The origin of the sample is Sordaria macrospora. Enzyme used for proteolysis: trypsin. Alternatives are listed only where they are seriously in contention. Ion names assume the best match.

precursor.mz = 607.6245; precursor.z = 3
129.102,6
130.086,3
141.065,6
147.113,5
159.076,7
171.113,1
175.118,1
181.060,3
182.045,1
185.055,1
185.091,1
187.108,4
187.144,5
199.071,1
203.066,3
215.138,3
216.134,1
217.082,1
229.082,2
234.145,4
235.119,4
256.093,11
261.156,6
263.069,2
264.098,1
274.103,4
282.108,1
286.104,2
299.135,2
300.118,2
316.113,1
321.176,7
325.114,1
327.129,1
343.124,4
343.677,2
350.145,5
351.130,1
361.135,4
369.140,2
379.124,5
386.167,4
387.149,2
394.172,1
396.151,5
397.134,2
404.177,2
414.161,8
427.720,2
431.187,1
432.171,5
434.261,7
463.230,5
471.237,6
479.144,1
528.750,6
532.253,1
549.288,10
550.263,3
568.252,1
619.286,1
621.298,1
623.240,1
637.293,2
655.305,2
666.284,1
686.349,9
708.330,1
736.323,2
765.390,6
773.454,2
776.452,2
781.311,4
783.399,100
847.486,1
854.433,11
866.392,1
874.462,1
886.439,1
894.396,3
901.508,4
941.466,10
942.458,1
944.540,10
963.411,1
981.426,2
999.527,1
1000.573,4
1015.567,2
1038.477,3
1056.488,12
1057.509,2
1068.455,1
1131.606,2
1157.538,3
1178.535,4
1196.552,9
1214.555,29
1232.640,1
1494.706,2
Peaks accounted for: 147.11 -> y1 +K | 776.45 -> y7 | 847.49 -> y8 +A | 944.54 -> y9 +P | 229.08 -> b2 +[Acetyl]-AD | 129.10 -> y1-H2O | 130.09 -> y1-NH3
Putative peptide: [Acetyl]-ADVDM[Oxidation]TDAPASTDVVKK (prob. 90%)
Mods: acetylation on the N-terminus and oxidation on M5; Elemental formula: C75H125N19O31S; Calculated mass: 1819.8510 Da; Share of listed intensity explained: 6%; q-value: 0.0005; Protein match: RING-type domain-containing protein (SMACR_07095, A0A8S8ZRB0); Organism: Sordaria macrospora; Neutral mass: 1819.852 Da